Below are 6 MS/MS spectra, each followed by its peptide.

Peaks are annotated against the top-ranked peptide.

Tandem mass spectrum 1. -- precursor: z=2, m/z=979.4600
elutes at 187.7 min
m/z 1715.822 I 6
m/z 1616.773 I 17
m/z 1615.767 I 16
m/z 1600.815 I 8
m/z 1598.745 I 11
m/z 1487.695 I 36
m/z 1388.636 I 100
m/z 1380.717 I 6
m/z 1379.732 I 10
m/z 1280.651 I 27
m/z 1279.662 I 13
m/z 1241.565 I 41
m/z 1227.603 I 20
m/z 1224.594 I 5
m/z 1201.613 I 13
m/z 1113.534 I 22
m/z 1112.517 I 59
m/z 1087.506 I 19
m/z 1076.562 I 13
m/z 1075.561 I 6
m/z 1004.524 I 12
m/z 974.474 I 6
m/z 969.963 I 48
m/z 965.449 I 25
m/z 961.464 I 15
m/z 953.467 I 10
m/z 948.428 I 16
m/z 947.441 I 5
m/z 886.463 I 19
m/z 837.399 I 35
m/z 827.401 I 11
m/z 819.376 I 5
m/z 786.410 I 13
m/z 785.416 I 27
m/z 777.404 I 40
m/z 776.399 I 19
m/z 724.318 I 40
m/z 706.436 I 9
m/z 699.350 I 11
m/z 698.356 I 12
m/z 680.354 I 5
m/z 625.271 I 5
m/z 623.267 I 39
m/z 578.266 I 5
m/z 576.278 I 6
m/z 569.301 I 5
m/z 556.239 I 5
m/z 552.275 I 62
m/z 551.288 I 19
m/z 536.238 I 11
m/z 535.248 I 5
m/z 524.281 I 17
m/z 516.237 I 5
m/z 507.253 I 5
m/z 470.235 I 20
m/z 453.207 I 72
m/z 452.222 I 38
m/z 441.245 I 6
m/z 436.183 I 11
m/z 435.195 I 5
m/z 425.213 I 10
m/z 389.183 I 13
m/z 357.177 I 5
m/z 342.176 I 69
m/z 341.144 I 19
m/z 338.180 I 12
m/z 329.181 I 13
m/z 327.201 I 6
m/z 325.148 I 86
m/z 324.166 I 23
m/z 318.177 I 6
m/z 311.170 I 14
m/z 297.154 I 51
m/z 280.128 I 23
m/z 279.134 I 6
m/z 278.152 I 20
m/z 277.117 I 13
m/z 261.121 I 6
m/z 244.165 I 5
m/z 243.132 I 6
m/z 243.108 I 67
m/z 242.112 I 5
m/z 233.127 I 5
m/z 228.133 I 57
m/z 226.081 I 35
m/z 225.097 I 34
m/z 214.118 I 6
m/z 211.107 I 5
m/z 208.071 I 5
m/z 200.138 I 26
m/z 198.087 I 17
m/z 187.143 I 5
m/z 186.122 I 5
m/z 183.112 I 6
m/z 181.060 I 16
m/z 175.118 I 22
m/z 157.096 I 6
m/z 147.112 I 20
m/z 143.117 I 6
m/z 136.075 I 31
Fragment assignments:
mz,ion
147.112,y1
278.152,y2
536.238,y4
623.267,y5
724.318,y6
837.399,y7
965.449,y8
1112.517,y9
1241.565,y10
1388.636,y11
1487.695,y12
1615.767,y13
243.108,b2
342.176,b3
470.235,b4
569.301,b5
389.183,y3-H2O
947.441,y8-H2O
948.428,y8-NH3
1598.745,y13-NH3
225.097,b2-H2O
226.081,b2-NH3
324.166,b3-H2O
325.148,b3-NH3
452.222,b4-H2O
453.207,b4-NH3
551.288,b5-H2O
552.275,b5-NH3
698.356,b6-H2O
699.350,b6-NH3
827.401,b7-H2O
974.474,b8-H2O
969.963,precursor-H2O++
186.122,internal NV-CO
200.138,internal VQ-CO
214.118,internal NV
228.133,internal VQ
277.117,internal FE
327.201,internal VQV
441.245,internal NVQV
1616.773,y13 isotope
Interpretation: QNVQVFEFQLTSEEMK via the M+1 peak, fairly confident
Bond coverage: 13 of 15; Precursor neutral mass: 1956.905 Da (M+1 peak)

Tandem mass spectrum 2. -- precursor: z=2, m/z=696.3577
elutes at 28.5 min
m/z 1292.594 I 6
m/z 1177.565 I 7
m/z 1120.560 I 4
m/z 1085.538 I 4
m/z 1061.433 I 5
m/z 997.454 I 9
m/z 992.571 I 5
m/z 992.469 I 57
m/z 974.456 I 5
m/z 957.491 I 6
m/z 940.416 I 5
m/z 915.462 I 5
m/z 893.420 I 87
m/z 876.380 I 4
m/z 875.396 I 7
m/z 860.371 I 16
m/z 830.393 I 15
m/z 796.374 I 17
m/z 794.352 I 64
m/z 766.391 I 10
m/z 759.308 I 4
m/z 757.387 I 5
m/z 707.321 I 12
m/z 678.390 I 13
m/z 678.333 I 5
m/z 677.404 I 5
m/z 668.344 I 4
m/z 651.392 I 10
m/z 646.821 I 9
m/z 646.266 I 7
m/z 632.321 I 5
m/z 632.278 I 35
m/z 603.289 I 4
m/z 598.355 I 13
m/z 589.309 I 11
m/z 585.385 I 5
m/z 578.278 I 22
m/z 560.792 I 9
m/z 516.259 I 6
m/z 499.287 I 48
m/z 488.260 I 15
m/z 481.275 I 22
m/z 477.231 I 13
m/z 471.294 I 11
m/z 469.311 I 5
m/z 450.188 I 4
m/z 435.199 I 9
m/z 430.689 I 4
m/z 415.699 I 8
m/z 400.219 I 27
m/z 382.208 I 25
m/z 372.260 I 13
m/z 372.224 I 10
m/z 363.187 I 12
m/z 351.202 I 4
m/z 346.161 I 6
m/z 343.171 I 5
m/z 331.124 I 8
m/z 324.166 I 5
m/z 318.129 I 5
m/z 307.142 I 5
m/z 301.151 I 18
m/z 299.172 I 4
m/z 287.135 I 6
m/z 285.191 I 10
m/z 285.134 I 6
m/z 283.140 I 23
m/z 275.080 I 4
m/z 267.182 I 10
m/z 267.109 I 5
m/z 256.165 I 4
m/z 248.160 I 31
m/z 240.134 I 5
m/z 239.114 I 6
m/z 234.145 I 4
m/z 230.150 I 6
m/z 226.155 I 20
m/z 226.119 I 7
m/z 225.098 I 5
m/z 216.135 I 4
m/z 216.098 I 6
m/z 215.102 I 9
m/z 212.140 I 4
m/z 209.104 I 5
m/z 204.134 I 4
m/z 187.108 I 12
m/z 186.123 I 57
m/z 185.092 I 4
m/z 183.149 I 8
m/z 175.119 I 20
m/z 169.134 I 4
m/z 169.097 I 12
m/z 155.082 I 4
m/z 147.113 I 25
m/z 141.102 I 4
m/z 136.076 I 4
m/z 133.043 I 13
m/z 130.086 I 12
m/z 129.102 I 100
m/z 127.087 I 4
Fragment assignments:
mz,ion
147.113,y1
248.160,y2
363.187,y3
477.231,y4
578.278,y5
707.321,y6
794.352,y7
893.420,y8
560.792,y10++
589.309,y11++
646.821,y12++
215.102,b2
400.219,b4
499.287,b5
598.355,b6
129.102,y1-H2O
130.086,y1-NH3
230.150,y2-H2O
346.161,y3-NH3
382.208,b4-H2O
481.275,b5-H2O
187.108,a2
372.224,a4
471.294,a5
285.191,internal GKV
301.151,internal DGK
318.129,internal SET
331.124,internal TND
Interpretation: VDGKVVSETNDTK, confident
Bond coverage: 12 of 12; Species: Homo sapiens; Precursor neutral mass: 1390.701 Da

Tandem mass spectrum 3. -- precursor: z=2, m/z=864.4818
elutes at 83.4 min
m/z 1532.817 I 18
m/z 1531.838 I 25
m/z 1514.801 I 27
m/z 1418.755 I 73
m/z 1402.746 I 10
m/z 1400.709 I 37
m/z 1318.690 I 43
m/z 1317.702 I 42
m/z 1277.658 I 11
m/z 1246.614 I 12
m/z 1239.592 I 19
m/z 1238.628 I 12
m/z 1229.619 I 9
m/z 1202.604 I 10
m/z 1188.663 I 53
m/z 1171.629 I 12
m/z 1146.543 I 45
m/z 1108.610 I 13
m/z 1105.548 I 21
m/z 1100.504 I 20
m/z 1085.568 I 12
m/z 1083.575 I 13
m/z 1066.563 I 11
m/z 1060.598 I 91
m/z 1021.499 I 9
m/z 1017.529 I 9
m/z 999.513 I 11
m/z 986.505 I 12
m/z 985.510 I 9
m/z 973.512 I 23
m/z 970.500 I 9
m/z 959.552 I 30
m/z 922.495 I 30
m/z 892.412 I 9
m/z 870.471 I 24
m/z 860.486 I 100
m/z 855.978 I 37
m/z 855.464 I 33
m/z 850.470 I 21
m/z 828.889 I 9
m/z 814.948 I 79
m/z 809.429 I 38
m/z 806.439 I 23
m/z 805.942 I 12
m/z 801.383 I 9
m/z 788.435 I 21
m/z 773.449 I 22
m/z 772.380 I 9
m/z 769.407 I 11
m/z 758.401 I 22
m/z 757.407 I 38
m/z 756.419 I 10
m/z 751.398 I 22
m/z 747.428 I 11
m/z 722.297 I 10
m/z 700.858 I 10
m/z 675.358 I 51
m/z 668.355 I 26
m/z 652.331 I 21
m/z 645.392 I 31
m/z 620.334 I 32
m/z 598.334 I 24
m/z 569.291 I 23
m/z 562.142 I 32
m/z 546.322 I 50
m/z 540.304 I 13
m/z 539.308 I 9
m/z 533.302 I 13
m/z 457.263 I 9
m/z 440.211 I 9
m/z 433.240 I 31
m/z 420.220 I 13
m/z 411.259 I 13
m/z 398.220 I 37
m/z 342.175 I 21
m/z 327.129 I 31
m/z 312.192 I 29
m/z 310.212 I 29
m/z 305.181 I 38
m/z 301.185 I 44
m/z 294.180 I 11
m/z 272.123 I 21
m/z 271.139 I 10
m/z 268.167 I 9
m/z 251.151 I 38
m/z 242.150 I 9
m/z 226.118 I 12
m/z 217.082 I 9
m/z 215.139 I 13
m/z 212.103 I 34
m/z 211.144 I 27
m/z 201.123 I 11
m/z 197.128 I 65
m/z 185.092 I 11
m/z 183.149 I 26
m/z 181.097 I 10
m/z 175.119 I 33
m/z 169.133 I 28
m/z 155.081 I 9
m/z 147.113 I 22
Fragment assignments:
mz,ion
147.113,y1
305.181,y3
433.240,y4
546.322,y5
645.392,y6
773.449,y7
860.486,y8
959.552,y9
1060.598,y10
1188.663,y11
1317.702,y12
1418.755,y13
1531.838,y14
814.948,y15++
197.128,b2
310.212,b3
411.259,b4
540.304,b5
668.355,b6
769.407,b7
1083.575,b10
201.123,y2-NH3
756.419,y7-NH3
1171.629,y11-NH3
1514.801,y14-NH3
757.407,y14-H2O++
805.942,y15-H2O++
806.439,y15-NH3++
751.398,b7-H2O
850.470,b8-H2O
169.133,a2
855.464,precursor-H2O++
855.978,precursor-NH3++
183.149,internal PL-CO
211.144,internal PL
215.139,internal LT
242.150,internal LQ
294.180,internal PLT-H2O
312.192,internal PLT
569.291,internal PLTEQ
Interpretation: VPLTEQTVSQVLQSAK, confident
Bond coverage: 14 of 15; Species: Homo sapiens; Precursor neutral mass: 1726.949 Da

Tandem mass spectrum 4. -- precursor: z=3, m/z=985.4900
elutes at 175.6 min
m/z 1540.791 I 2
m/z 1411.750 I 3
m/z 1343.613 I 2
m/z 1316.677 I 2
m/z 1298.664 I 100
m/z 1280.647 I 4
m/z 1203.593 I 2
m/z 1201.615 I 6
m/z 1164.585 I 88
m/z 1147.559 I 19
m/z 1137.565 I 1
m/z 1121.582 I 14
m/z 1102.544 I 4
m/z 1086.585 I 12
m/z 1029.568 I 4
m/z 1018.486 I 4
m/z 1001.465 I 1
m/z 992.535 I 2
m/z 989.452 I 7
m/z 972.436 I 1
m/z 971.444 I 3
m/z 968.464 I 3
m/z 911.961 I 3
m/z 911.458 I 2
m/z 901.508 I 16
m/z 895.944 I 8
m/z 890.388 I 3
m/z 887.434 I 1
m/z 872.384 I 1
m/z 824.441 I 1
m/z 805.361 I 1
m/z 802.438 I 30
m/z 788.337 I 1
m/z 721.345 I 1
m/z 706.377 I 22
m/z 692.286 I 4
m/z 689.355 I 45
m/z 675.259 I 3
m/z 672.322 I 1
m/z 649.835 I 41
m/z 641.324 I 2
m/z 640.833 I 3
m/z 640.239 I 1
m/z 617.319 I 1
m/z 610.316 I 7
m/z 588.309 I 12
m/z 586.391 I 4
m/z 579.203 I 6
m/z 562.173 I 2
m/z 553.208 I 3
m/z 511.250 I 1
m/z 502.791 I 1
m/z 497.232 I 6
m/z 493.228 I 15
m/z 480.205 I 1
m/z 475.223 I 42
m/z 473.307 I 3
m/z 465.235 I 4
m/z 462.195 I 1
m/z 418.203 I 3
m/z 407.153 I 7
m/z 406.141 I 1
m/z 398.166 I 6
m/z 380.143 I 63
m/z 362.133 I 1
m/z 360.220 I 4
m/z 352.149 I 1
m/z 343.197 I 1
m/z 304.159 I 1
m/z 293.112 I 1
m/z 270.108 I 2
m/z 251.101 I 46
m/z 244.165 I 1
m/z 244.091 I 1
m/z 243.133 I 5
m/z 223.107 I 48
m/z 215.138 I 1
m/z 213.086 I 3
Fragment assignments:
mz,ion
304.159,y2
418.203,y3
475.223,y4
588.309,y5
689.355,y6
802.438,y7
901.508,y8
1029.568,y9
1086.585,y10
1201.615,y11
1298.664,y12
649.835,y12++
1411.750,y13
706.377,y13++
1540.791,y14
895.944,y16++
672.322,y6-NH3
1280.647,y12-H2O
640.833,y12-H2O++
641.324,y12-NH3++
887.434,y16-NH3++
213.086,internal PD
215.138,internal IT
223.107,internal SY-CO
243.133,internal LE
244.091,internal NE
251.101,internal SY
270.108,internal PDG
293.112,internal YE
362.133,internal SYE-H2O
380.143,internal SYE
398.166,internal PDGQ
493.228,internal SYEL
497.232,internal PDGQV
610.316,internal PDGQVI
Interpretation: MATAASSSSLEKSYELPDGQVITIGNER, fairly confident
Bond coverage: 14 of 27; Precursor neutral mass: 2953.448 Da

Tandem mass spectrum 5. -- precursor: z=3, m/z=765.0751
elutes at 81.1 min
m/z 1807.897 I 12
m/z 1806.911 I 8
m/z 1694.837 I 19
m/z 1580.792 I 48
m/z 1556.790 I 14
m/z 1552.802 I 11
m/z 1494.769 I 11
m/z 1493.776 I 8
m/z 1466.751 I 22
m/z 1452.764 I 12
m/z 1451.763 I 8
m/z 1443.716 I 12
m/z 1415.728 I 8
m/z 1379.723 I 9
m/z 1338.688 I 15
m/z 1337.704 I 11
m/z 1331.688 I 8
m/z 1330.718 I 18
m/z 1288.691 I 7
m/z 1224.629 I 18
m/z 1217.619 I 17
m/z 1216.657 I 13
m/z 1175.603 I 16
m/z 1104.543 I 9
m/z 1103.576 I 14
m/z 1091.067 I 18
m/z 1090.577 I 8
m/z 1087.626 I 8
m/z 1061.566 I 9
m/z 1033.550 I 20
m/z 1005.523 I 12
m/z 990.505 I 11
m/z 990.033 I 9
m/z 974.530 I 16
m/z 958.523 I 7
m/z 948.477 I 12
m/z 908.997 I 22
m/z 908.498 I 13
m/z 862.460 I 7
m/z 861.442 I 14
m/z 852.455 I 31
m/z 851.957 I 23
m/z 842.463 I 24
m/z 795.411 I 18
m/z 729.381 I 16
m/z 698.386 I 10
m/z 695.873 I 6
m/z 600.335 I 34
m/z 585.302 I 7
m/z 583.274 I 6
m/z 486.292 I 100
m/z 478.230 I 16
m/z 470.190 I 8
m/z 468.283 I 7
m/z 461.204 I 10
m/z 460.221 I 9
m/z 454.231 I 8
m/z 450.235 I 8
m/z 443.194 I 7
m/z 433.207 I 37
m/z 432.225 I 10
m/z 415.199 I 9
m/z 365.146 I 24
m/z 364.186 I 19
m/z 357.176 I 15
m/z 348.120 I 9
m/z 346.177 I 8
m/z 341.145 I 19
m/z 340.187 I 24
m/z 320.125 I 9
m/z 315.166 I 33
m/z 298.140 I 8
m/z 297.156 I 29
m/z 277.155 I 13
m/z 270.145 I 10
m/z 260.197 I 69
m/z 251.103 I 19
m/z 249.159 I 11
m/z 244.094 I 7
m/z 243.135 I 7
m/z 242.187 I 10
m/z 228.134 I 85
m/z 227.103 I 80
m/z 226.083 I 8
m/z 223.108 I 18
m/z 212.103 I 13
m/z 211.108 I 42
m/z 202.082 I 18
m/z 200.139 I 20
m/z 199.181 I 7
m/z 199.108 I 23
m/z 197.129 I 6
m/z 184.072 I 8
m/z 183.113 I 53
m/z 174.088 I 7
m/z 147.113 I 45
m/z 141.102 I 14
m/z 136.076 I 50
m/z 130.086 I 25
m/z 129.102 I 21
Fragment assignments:
mz,ion
147.113,y1
260.197,y2
486.292,y4
600.335,y5
729.381,y6
842.463,y7
1005.523,y8
795.411,y13++
851.957,y14++
908.498,y15++
990.033,y16++
1033.550,y17++
1090.577,y18++
228.134,b2
315.166,b3
478.230,b4
1175.603,b10
1288.691,b11
1451.763,b12
129.102,y1-H2O
130.086,y1-NH3
242.187,y2-H2O
468.283,y4-H2O
211.108,b2-NH3
297.156,b3-H2O
298.140,b3-NH3
460.221,b4-H2O
461.204,b4-NH3
200.139,a2
450.235,a4
174.088,internal NS-CO
184.072,internal NS-H2O
199.108,internal PE-CO
202.082,internal NS
212.103,internal NP
223.108,internal SY-CO
226.083,internal EN-H2O
227.103,internal PE
243.135,internal LE
244.094,internal EN
249.159,internal YL-CO
251.103,internal SY
277.155,internal YL
340.187,internal PEI
341.145,internal ENP
346.177,internal SYL-H2O
357.176,internal LEN
364.186,internal SYL
365.146,internal NSY
454.231,internal LENP
470.190,internal ENPE
136.076,imm(Y)
852.455,y14++ isotope
908.997,y15++ isotope
1452.764,b12 isotope
Interpretation: INSYLLAERDLYLENPEIK, confident
Bond coverage: 14 of 18; Species: Homo sapiens; Precursor neutral mass: 2292.203 Da

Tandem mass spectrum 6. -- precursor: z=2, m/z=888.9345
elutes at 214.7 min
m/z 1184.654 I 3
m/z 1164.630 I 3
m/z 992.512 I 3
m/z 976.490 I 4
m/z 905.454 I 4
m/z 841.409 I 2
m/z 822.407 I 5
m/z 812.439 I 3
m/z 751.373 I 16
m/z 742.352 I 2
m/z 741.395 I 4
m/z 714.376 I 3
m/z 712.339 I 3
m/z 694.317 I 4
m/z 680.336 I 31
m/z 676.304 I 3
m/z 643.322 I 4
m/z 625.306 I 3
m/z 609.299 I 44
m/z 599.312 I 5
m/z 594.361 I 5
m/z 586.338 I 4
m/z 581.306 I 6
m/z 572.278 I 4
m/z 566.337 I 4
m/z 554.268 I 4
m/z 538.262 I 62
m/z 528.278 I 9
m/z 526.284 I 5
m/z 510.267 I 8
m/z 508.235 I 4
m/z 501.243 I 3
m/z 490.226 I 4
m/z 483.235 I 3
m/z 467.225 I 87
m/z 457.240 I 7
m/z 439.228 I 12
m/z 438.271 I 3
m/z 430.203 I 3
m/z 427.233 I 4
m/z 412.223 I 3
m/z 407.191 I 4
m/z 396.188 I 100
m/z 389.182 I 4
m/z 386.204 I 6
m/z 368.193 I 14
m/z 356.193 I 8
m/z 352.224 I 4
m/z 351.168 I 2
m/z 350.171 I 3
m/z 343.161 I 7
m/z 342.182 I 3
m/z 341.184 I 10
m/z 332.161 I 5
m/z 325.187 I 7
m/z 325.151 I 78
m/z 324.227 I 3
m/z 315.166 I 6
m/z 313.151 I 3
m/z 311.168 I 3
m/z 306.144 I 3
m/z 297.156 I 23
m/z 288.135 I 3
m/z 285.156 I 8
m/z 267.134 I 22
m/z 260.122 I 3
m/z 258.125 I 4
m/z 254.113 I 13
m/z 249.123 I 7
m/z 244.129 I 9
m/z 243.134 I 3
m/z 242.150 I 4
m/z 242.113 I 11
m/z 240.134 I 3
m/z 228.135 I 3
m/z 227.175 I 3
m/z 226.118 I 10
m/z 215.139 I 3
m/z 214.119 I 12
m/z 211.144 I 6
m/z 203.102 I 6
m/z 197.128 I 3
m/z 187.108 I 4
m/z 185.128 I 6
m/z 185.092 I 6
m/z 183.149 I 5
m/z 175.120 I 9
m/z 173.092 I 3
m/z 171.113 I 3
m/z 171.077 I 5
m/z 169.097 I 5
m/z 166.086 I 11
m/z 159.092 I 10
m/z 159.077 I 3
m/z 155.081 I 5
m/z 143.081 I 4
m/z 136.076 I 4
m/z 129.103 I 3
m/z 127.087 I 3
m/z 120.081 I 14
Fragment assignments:
mz,ion
166.086,y1
267.134,y2
254.113,b3
325.151,b4
396.188,b5
467.225,b6
538.262,b7
609.299,b8
680.336,b9
751.373,b10
822.407,b11
249.123,y2-H2O
350.171,y3-H2O
407.191,y4-H2O
694.317,y6-H2O
905.454,b12-H2O
976.490,b13-H2O
155.081,a2
226.118,a3
297.156,a4
368.193,a5
439.228,a6
510.267,a7
581.306,a8
143.081,internal AA
159.077,internal TG
173.092,internal AT
185.092,internal TT-H2O
203.102,internal TT
214.119,internal AAA
242.113,internal TGT-H2O
244.129,internal AAT
258.125,internal AW
260.122,internal TGT
285.156,internal AAAA
288.135,internal WT
315.166,internal AAAT
120.081,imm(F)
159.092,imm(W)
Interpretation: (pyro)-QAAAAAAAAAATAAWTGTTF, confident
Bond coverage: 11 of 19; Species: Homo sapiens; Precursor neutral mass: 1775.854 Da

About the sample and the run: Sample organism: Homo sapiens. Fragmentation method: HCD.